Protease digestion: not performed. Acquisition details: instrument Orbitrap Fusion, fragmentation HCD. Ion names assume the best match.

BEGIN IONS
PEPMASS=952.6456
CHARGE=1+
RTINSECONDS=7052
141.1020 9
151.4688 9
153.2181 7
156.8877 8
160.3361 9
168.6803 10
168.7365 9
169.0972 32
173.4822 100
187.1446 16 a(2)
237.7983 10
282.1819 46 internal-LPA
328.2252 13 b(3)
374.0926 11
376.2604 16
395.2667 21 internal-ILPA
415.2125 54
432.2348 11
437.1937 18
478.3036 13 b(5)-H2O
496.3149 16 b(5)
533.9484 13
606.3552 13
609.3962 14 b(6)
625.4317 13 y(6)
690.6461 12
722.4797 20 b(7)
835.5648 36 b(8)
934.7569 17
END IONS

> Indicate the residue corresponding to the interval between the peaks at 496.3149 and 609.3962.
With a residue mass of 113.0841, leucine or isoleucine (L/I) matches the gap of 113.0813.

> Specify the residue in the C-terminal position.
Residue: valine (V).

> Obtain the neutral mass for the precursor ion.
From (m/z − 1.00728) × 1 we get 951.638 Da.

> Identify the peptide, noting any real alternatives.
1. TILPAIILV (confidence 0.98)

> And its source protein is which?
Cytochrome c oxidase subunit 2 (MT-CO2, P00403), residues 66 to 74.